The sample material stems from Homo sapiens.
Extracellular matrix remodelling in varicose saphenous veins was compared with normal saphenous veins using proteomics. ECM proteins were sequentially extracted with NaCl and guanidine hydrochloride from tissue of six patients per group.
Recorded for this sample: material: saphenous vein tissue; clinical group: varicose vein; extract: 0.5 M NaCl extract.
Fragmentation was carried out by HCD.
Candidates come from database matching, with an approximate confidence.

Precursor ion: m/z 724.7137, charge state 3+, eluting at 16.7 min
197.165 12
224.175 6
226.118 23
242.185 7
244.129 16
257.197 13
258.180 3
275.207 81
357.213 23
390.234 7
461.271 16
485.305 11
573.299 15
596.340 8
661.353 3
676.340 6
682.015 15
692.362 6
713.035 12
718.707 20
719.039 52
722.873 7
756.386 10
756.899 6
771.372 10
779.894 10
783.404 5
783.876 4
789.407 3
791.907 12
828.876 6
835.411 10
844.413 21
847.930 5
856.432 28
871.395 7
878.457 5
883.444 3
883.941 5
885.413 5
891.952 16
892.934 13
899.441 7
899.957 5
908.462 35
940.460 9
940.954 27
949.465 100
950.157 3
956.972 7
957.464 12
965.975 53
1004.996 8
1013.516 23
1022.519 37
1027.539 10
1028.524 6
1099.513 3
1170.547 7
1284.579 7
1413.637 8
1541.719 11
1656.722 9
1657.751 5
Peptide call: KLDKENALDRAEQAEADKK, 50% / KLDKENAIDRAEQAEADKK, 50%
Precursor neutral mass: 2171.119 Da
Marked peaks, assuming the first: y2 +KK = 275.207, y3 +D = 390.234, y4 +A = 461.271, y6 +AE = 661.353, y7 +Q = 789.407, y10 2+ +RAE = 573.299, y13 2+ +ALD = 722.873, y14 2+ +N = 779.894, y15 2+ +E = 844.413, y16 2+ +K = 908.462, y17 2+ +D = 965.975, y18 2+ +L = 1022.519, y18 3+ = 682.015, b2 +KL = 242.185, b3 +D = 357.213, b4 +K = 485.305, b9 = 1027.539, b12 2+ +RAE = 692.362, b13 2+ +Q = 756.386, b14 2+ +A = 791.907, b15 2+ +E = 856.432, b16 2+ +A = 891.952, b17 2+ +D = 949.465, b18 2+ +K = 1013.516, y2-H2O = 257.197, y2-NH3 = 258.180, y14-NH3 2+ = 771.372, y15-H2O 2+ = 835.411, y16-NH3 2+ = 899.957, y17-H2O 2+ = 956.972, y17-NH3 2+ = 957.464, b2-H2O = 224.175, b5-H2O = 596.340, b14-NH3 2+ = 783.404, b16-NH3 2+ = 883.444, b17-H2O 2+ = 940.460, b17-NH3 2+ = 940.954, b18-NH3 2+ = 1004.996, parent-H2O 3+ = 718.707, parent-NH3 3+ = 719.039, internal DK = 244.129, b16-NH3 2+ isotope = 883.941